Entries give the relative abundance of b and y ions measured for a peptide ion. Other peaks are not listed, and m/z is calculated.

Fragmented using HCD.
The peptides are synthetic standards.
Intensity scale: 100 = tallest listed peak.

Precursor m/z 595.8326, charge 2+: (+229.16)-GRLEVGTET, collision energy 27
120.066[7] (y1)|249.108[4] (y2)|343.213[18] (b4^2)|421.258[5] (b6^2)
471.782[13] (b7^2)|536.303[100] (b8^2)|685.419[5] (b4)|784.488[5] (b5)
1071.600[7] (b8)

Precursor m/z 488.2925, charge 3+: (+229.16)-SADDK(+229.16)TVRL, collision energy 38
132.102[9] (y1)|288.203[9] (y2)|317.202[13] (b1)|387.271[6] (y3)
388.239[12] (b2)|423.292[78] (y5^2)|480.806[76] (y6^2)|503.266[84] (b3)
538.803[100] (b6^2)|573.838[15] (y8^2)|588.337[63] (b7^2)|618.293[61] (b4)
1076.599[3] (b6)

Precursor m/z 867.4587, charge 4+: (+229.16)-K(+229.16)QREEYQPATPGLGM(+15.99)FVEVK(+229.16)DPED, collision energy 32
263.087[2] (y2)|360.140[21] (y3)|475.167[11] (y4)|500.819[2] (b4^2)
506.621[2] (b8^3)|530.300[4] (b9^3)|530.772[3] (y7^2)|563.982[9] (b10^3)
615.340[12] (b12^3)|646.872[2] (b6^2)|653.035[5] (b13^3)|672.042[32] (b14^3)
710.901[22] (b7^2)|721.054[36] (b15^3)|759.427[5] (b8^2)|770.077[13] (b16^3)
794.946[27] (b9^2)|803.100[4] (b17^3)|832.425[34] (y5)|845.470[100] (b10^2)
846.114[9] (b18^3)|922.507[28] (b12^2)|931.493[19] (y6)|979.049[17] (b13^2)
998.223[14] (b20^3)|1007.560[35] (b14^2)|1036.565[20] (b21^3)|1060.536[39] (y7)
1081.077[24] (b15^2)|1154.612[12] (b16^2)|1159.604[14] (y8)|1268.667[3] (b18^2)
1306.673[7] (y9)|1420.795[4] (b7)

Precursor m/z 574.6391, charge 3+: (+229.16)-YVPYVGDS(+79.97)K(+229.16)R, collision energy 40
175.119[25] (y1)|266.692[26] (y2^2)|393.234[57] (b1)|492.302[100] (b2)
589.355[4] (b3)|752.418[27] (b4)|851.486[4] (b5)|908.508[1] (b6)
1023.535[4] (b7)

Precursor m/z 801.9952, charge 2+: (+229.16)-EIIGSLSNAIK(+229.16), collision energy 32
359.213[55] (b1)|376.276[100] (y1)|472.297[65] (b2)|489.360[31] (y2)
560.397[16] (y3)|566.350[3] (y9^2)|585.381[50] (b3)|642.402[17] (b4)
674.440[11] (y4)|729.434[24] (b5)|761.472[31] (y5)|842.518[19] (b6)
874.556[15] (y6)|929.551[11] (b7)|961.588[13] (y7)|1018.609[58] (y8)
1043.593[10] (b8)|1114.631[31] (b9)|1131.693[41] (y9)|1227.715[26] (b10)
1244.778[20] (y10)

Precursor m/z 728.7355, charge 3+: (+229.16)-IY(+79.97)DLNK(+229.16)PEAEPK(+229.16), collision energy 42
343.254[21] (b1)|376.276[14] (y1)|473.328[100] (y2)|586.284[6] (b2)
602.371[7] (y3)|628.884[6] (y7^2)|643.352[12] (b6^2)|673.408[12] (y4)
685.906[3] (y8^2)|691.878[1] (b7^2)|701.311[27] (b3)|742.448[8] (y9^2)
756.399[5] (b8^2)|791.918[3] (b9^2)|799.961[1] (y10^2)|802.451[4] (y5)
814.395[5] (b4)|856.439[5] (b10^2)|899.504[27] (y6)|921.476[1] (y11^2)
928.438[9] (b5)

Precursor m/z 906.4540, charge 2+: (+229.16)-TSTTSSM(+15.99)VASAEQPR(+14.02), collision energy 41
189.135[57] (y1)|286.187[88] (y2)|331.218[100] (b1)|414.246[100] (y3)
418.250[68] (b2)|519.298[71] (b3)|614.326[51] (y5)|620.345[69] (b4)
701.358[23] (y6)|707.377[50] (b5)|772.395[38] (y7)|794.409[75] (b6)
871.463[48] (y8)|941.445[34] (b7)

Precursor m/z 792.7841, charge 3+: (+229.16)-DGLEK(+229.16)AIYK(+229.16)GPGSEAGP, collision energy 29
116.071[25] (y1)|173.092[33] (y2)|244.129[8] (y3)|345.197[42] (b1)
402.219[4] (b2)|501.305[46] (b5^2)|515.303[8] (b3)|536.824[54] (b6^2)
593.366[100] (b7^2)|596.314[4] (y10^2)|614.278[29] (y7)|644.345[21] (b4)
671.299[42] (y8)|674.897[38] (b8^2)|853.526[83] (b9^2)|867.004[33] (y13^2)
882.037[54] (b10^2)|930.564[8] (b11^2)|931.525[8] (y14^2)|959.074[12] (b12^2)
988.067[17] (y15^2)|1002.590[12] (b13^2)|1016.578[54] (y16^2)|1028.557[17] (y9)
1067.112[25] (b14^2)|1072.640[8] (b6)|1102.630[29] (b15^2)|1131.141[21] (b16^2)
1185.724[8] (b7)|1191.621[25] (y10)|1304.705[8] (y11)|1375.742[8] (y12)

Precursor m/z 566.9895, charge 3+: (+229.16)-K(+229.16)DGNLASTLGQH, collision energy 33
156.077[100] (y1)|284.135[1] (y2)|294.218[3] (b1^2)|341.157[8] (y3)
351.731[18] (b2^2)|437.263[8] (b4^2)|454.241[2] (y4)|493.805[12] (b5^2)
529.324[19] (b6^2)|572.840[21] (b7^2)|623.364[30] (b8^2)|642.321[2] (y6)
679.906[12] (b9^2)|702.455[2] (b2)|708.417[19] (b10^2)|772.446[20] (b11^2)
873.519[2] (b4)|1057.641[2] (b6)

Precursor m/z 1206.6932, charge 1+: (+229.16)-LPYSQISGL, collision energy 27
276.155[1] (y3)|343.254[88] (b1)|389.239[2] (y4)|440.307[5] (b2)
517.298[3] (y5)|603.370[27] (b3)|604.330[4] (y6)|690.402[23] (b4)
818.461[57] (b5)|864.446[100] (y8)|931.545[71] (b6)|1018.577[32] (b7)
1075.599[14] (b8)

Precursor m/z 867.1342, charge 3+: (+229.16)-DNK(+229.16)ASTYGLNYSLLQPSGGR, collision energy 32
175.119[9] (y1)|289.162[7] (y3)|345.197[21] (b1)|473.247[95] (y5)
487.787[23] (b5^2)|538.311[34] (b6^2)|601.305[32] (y6)|619.843[45] (b7^2)
648.353[66] (b8^2)|704.895[58] (b9^2)|714.389[41] (y7)|761.917[100] (b10^2)
827.473[27] (y8)|843.449[38] (b11^2)|886.965[43] (b12^2)|914.505[49] (y9)
943.507[36] (b13^2)|1000.049[25] (b14^2)|1064.078[28] (b15^2)|1077.569[17] (y10)
1128.103[19] (y19^2)|1191.612[26] (y11)|1213.142[9] (b19^2)|1304.696[15] (y12)
1361.717[10] (y13)

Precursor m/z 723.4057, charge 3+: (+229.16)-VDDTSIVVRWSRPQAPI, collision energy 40
132.102[3] (y1)|229.155[100] (y2)|300.192[13] (y3)|329.239[16] (b1)
444.266[21] (b2)|525.303[7] (y5)|559.292[41] (b3)|605.346[5] (y10^2)
607.851[9] (b9^2)|660.340[10] (b4)|681.404[4] (y6)|744.406[7] (b11^2)
747.372[45] (b5)|754.938[4] (y13^2)|768.436[13] (y7)|805.462[38] (y14^2)
860.456[25] (b6)|862.976[20] (y15^2)|870.983[7] (b13^2)|920.489[8] (y16^2)
954.516[23] (y8)|959.525[12] (b7)|970.531[4] (b15^2)

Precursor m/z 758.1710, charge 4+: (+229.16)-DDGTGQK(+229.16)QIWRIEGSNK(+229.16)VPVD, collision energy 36
233.113[11] (y2)|330.166[100] (y3)|345.197[33] (b1)|460.224[89] (b2)
580.819[22] (b7^2)|581.331[11] (y13^3)|581.990[22] (b11^3)|644.849[44] (b8^2)
662.698[44] (b13^3)|701.391[56] (b9^2)|748.731[11] (b16^3)|794.430[22] (b10^2)
857.487[44] (y19^3)|867.817[22] (b17^3)|895.829[33] (y20^3)|900.839[22] (b18^3)
1044.589[22] (y8)

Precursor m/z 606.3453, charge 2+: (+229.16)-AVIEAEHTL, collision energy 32
132.102[2] (y1)|233.150[10] (y2)|301.207[35] (b1)|370.208[18] (y3)
400.276[10] (b2)|490.274[86] (b7^2)|513.360[10] (b3)|540.798[68] (b8^2)
570.288[2] (y5)|642.402[27] (b4)|713.440[26] (b5)|842.482[100] (b6)
979.541[4] (b7)